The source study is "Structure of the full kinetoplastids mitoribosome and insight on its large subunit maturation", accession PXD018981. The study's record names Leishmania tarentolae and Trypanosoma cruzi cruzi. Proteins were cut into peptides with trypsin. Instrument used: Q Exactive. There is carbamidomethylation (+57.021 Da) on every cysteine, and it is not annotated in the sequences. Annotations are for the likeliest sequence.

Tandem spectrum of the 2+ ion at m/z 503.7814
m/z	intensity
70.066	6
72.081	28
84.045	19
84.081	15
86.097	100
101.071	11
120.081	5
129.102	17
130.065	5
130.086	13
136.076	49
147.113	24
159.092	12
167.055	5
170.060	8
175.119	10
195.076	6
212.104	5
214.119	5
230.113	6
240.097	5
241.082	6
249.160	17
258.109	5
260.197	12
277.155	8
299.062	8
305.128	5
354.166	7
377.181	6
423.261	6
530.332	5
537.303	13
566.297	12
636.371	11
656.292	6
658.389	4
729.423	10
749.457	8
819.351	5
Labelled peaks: 147.113 is y1 +K, 260.197 is y2 +L, 423.261 is y3 +Y, 537.303 is y4 +N, 636.371 is y5 +V, 749.457 is y6 +L, 258.109 is b2 +QE, 129.102 is y1-H2O, 130.086 is y1-NH3, 240.097 is b2-H2O, 241.082 is b2-NH3, 354.166 is b3-NH3, 566.297 is b5-H2O, 101.071 is a1, 230.113 is a2, 214.119 is VN internal, 249.160 is YL-CO internal, 277.155 is YL internal, 377.181 is VNY internal, 72.081 is imm V, 84.045 is imm E-H2O, 84.081 is imm K-NH3, 86.097 is imm L/I, 136.076 is imm Y
Ranked matches:
1. QELVNYLK: high, 99%
Modified residues: none
Elemental formula: C46H75N11O14
Precursor mass error: -1.2 ppm
Intensity explained: 79%
Source protein: Large ribosomal subunit protein uL23m (LtaPh_2509400, A0A640KI00)
Organism: Leishmania tarentolae
Precursor neutral mass: 1005.548 Da
Residues the ladder does not order: Q1-E2